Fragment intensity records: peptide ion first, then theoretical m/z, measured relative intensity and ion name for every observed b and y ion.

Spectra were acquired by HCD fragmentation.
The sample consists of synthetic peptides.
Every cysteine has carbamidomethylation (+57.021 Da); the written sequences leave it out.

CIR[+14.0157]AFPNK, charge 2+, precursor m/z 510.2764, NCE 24
147.113: 29 "y1"; 331.676: 7 "b5^2"; 358.208: 35 "y3"; 380.202: 13 "b6^2"
437.224: 4 "b7^2"; 515.276: 7 "b4"; 662.344: 100 "b5"; 873.440: 51 "b7"

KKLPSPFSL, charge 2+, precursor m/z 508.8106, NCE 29
132.102: 29 "y1"; 219.134: 100 "y2"; 326.213: 11 "b6^2"; 366.202: 8 "y3"
370.281: 33 "b3"; 399.747: 28 "b7^2"; 443.263: 41 "b8^2"; 463.255: 38 "y4"
554.366: 13 "b5"; 647.340: 45 "y6"; 760.424: 24 "y7"; 798.487: 65 "b7"
885.519: 13 "b8"; 888.519: 16 "y8"

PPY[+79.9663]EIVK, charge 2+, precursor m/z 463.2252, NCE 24
147.113: 68 "y1"; 246.181: 13 "y2"; 359.265: 6 "y3"; 414.699: 72 "y6^2"
438.142: 1 "b3"; 567.185: 16 "b4"; 680.269: 57 "b5"; 731.338: 7 "y5"
779.338: 100 "b6"; 828.390: 88 "y6"

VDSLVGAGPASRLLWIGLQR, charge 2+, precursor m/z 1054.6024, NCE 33
175.119: 9 "y1"; 302.135: 9 "b3"; 415.219: 4 "b4"; 947.555: 100 "y18^2"

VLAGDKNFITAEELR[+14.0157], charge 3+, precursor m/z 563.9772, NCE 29
189.135: 6 "y1"; 213.160: 30 "b2"; 284.197: 3 "b3"; 302.219: 12 "y2"
366.698: 3 "y6^2"; 423.229: 2 "b8^2"; 431.261: 11 "y3"; 530.295: 2 "b10^2"
560.304: 25 "y4"; 617.843: 5 "y10^2"; 631.341: 32 "y5"; 675.357: 4 "y11^2"
698.383: 8 "b7"; 703.867: 11 "y12^2"; 732.389: 100 "y6"; 739.386: 72 "y13^2"
795.928: 15 "y14^2"; 845.473: 50 "y7"; 958.536: 4 "b9"; 992.541: 12 "y8"
1106.584: 12 "y9"

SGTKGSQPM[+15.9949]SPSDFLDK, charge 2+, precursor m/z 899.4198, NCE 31
147.113: 28 "y1"; 246.108: 6 "b3"; 262.140: 50 "y2"; 374.203: 5 "b4"
375.224: 25 "y3"; 431.225: 19 "b5"; 518.257: 22 "b6"; 522.292: 45 "y4"
576.766: 4 "y10^2"; 637.319: 12 "y5"; 646.315: 67 "b7"; 724.351: 5 "y6"
743.368: 3 "b8"; 776.869: 15 "y14^2"; 821.404: 72 "y7"; 827.393: 15 "y15^2"
890.404: 43 "b9"; 908.436: 40 "y8"; 977.436: 13 "b10"; 1055.471: 9 "y9"
1152.524: 100 "y10"; 1276.547: 11 "b13"; 1280.583: 4 "y11"; 1367.615: 8 "y12"
1423.616: 7 "b14"; 1424.636: 28 "y13"; 1536.700: 4 "b15"

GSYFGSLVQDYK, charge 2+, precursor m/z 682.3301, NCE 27
145.061: 4 "b2"; 147.113: 7 "y1"; 308.124: 37 "b3"; 310.176: 20 "y2"
425.203: 16 "y3"; 455.193: 7 "b4"; 512.214: 2 "b5"; 528.772: 8 "y9^2"
553.262: 23 "y4"; 599.246: 1 "b6"; 610.303: 7 "y10^2"; 652.330: 28 "y5"
712.330: 2 "b7"; 765.414: 15 "y6"; 811.398: 2 "b8"; 852.446: 22 "y7"
909.468: 100 "y8"; 1056.536: 46 "y9"; 1219.599: 3 "y10"

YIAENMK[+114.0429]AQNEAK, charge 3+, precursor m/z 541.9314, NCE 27
147.113: 6 "y1"; 218.150: 12 "y2"; 277.155: 21 "b2"; 347.193: 4 "y3"
348.192: 4 "b3"; 451.738: 5 "y7^2"; 461.235: 12 "y4"; 477.234: 2 "b4"
517.258: 11 "y8^2"; 574.280: 19 "y9^2"; 589.294: 15 "y5"; 591.277: 3 "b5"
638.801: 7 "y10^2"; 639.301: 5 "b10^2"; 660.331: 51 "y6"; 674.320: 100 "y11^2"
730.862: 16 "y12^2"; 739.341: 3 "b12^2"; 902.469: 19 "y7"; 1033.510: 6 "y8"
1147.552: 7 "y9"

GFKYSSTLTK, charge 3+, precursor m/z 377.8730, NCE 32
147.113: 58 "y1"; 181.126: 1 "y3^2"; 205.097: 10 "b2"; 231.650: 1 "y4^2"
248.160: 100 "y2"; 333.192: 6 "b3"; 361.245: 35 "y3"; 462.292: 24 "y4"
464.261: 1 "y8^2"; 549.324: 14 "y5"; 583.287: 9 "b5"; 636.356: 12 "y6"
670.320: 4 "b6"; 799.420: 9 "y7"